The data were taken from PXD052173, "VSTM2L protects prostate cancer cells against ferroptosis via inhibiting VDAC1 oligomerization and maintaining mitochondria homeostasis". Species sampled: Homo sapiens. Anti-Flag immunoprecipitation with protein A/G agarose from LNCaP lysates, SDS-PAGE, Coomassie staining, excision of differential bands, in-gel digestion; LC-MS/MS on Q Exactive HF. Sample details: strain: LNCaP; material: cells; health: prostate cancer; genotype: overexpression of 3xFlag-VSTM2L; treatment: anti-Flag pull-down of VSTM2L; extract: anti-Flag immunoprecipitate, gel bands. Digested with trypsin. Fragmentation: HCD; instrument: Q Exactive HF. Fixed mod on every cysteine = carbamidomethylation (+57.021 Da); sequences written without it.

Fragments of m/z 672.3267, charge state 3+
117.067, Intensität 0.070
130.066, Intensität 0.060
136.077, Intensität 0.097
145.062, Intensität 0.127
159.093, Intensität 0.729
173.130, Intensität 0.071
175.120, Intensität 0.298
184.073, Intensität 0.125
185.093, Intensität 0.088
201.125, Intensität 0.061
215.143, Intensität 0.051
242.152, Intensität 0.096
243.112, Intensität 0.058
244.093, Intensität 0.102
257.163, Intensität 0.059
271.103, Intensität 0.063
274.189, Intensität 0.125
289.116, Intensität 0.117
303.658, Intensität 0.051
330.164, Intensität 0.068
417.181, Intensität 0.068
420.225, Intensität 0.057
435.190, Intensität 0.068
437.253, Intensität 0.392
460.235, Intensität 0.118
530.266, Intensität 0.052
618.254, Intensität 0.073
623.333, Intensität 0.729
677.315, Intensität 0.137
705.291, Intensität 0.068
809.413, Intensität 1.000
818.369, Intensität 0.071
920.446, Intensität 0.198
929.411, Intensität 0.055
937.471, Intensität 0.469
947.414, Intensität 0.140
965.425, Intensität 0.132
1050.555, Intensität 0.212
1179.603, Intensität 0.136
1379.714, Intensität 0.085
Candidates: {"GSGSPSYSLEIQWWYVR": "99%"}
Molecular formula: C94H131N23O27; Monoisotopic mass: 2013.9585 Da; Error: -0.1 ppm; Explained intensity: 91%; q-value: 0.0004; Protein's organism: Homo sapiens; Observed mass: 2013.958 Da
What each peak is:
175.120 → y1
274.189 → y2
437.253 → y3
623.333 → y4
809.413 → y5
937.471 → y6
1050.555 → y7
1179.603 → y8
1379.714 → y10
145.062 → b2
289.116 → b4
965.425 → b10
257.163 → y2-NH3
420.225 → y3-NH3
303.658 → y4-NH3²⁺
920.446 → y6-NH3
184.073 → b3-H2O
271.103 → b4-H2O
618.254 → b7-H2O
705.291 → b8-H2O
818.369 → b9-H2O
947.414 → b10-H2O
117.067 → a2
173.130 → int SL-CO
185.093 → int SP
201.125 → int SL
242.152 → int IQ
435.190 → int SPSY
677.315 → int PSYSLE
136.077 → immonium Y
159.093 → immonium W